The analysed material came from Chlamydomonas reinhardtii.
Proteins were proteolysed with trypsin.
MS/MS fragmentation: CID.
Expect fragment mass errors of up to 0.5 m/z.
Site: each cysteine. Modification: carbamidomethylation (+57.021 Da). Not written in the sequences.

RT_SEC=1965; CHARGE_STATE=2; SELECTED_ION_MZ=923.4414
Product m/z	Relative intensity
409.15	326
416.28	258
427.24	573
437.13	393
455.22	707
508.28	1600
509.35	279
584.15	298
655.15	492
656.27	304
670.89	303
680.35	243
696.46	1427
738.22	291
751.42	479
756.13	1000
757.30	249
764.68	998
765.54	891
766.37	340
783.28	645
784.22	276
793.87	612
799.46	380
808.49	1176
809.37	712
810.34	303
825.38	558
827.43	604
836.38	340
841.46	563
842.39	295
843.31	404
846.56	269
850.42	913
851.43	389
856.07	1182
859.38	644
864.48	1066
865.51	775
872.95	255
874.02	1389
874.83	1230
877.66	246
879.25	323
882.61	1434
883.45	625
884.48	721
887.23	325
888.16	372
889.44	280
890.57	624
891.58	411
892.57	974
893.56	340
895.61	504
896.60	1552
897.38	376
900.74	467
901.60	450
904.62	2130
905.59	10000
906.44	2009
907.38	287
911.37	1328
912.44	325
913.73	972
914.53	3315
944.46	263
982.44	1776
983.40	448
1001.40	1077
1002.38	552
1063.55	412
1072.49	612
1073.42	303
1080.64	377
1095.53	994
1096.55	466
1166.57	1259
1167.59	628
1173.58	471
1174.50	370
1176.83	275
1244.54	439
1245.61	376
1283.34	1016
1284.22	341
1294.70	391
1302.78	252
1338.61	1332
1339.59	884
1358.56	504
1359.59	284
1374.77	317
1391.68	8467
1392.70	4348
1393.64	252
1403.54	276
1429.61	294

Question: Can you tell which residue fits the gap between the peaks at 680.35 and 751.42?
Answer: Observed difference: 71.07. Matching residue: alanine (A). Residue mass: 71.04.

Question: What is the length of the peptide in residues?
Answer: 16 residues long.

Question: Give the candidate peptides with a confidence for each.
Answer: VMSHPQALAQCDGYLR
P(correct): 0.99

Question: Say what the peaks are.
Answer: y4 (508.28), y6 (783.28), y7 (911.37), y8 (982.44), y9 (1095.53), y10 (1166.57), y11 (1294.70), y12 (1391.68), y12²⁺ (696.46), y14²⁺ (808.49), y15²⁺ (874.02), b4 (455.22), b6 (680.35), b7 (751.42), b8 (864.48), b10 (1063.55), b12 (1338.61), b4-H2O (437.13), a4 (427.24), precursor-H2O²⁺ (914.53), y4 isotope (509.35), y6 isotope (784.22), y7 isotope (912.44), y8 isotope (983.40), y9 isotope (1096.55), y10 isotope (1167.59), b12 isotope (1339.59), y12 isotope (1392.70)

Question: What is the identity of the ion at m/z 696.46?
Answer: m/z 696.46 = y12²⁺; the last 12 residues (PQALAQCDGYLR), charge 2+.

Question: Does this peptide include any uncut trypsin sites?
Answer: No site was missed.

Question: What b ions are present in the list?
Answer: b4, b6, b7, b8, b10 and b12.